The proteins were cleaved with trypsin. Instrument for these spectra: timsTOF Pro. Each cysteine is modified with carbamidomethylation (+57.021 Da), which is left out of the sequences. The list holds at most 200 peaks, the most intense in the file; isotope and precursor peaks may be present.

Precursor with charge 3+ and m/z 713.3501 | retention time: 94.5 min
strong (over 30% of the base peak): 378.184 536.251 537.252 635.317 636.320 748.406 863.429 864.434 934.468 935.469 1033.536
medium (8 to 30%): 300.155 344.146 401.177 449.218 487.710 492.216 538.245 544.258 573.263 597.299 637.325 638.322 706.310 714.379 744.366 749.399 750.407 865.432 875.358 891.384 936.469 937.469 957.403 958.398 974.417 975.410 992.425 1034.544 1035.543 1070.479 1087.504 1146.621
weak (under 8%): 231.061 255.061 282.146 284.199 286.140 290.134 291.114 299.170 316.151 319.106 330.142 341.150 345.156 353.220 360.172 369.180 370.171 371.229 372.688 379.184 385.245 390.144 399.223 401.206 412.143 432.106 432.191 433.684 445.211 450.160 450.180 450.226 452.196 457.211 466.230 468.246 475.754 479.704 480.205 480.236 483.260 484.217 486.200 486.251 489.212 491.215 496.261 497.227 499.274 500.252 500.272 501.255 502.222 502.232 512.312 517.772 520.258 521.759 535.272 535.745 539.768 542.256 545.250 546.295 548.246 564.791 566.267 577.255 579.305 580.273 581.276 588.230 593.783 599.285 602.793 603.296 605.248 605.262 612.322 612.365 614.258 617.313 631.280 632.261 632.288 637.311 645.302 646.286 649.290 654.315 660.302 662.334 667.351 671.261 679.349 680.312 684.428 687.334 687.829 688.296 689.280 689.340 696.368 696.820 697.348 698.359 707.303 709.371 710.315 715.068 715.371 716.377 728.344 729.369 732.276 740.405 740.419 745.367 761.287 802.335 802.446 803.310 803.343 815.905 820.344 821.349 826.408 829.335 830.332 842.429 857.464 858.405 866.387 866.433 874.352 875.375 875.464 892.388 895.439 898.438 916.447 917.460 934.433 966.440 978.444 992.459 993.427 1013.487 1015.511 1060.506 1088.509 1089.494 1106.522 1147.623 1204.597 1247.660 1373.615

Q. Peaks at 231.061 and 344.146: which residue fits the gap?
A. The distance between the peaks is 113.085, which fits the residue mass of leucine or isoleucine (L/I), 113.084.

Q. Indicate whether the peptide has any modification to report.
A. The answer is no.

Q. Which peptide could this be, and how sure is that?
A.
  DDLFNTNATIVADLVSACAK	very high

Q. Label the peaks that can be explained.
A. y6 635.32; y5 536.25; y8 863.43; y9 934.47; y8+i 864.43; y9+i 935.47; y10 1033.54; y7 748.41; y5+i 537.25; y6+i 636.32; y3 378.18; y10+i 1034.54; b9-H2O 974.42; y4 449.22; y8+2i 865.43; b8 891.38; b9 992.43; b3 344.15; y9+2i 936.47; b6 706.31; int NTNA 401.18; b10-H2O 1087.50; y10+2i 1035.54; y6+2i 637.33; y11 1146.62; y9+3i 937.47; int ADL 300.16; int VAD 286.14; b8+i 892.39; b7-H2O 802.34; b7 820.34; y9-H2O 916.45; b6-H2O 688.30; int IVAD 399.22; int SACA 390.14; y3+i 379.18; int SAC 319.11; int NTN 330.14; b7+i 821.35; b6-NH3 689.28; b5 605.26; y4+i 450.23; b5-NH3 588.23; y8+3i 866.43; a3 316.15; y11+i 1147.62; int LVSA 371.23; y6-H2O 617.31; b11 1204.60; y12 1247.66; int IVA 284.20; int ATIV 385.25; y3-H2O 360.17; b7-H2O+i 803.34; y16-NH3(2+) 815.91; y4-NH3 432.19; b13-NH3 1373.62; b10-H2O+i 1088.51; b4 491.22; b9+i 993.43; y10-H2O 1015.51; b2 231.06; b8-NH3 874.35; b7-NH3 803.31

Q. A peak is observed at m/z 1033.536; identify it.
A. At m/z 1033.536 the ion is y10, which denotes the last 10 residues (VADLVSACAK), charge 1+.

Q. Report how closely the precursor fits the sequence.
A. Theoretical m/z 713.3527; mass error -3.6 ppm.

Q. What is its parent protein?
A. Malate dehydrogenase (EDS130_LOCUS11373, A0A814RSD0, Adineta ricciae), residues 119 to 138 (other genes whose proteins hold it: 4).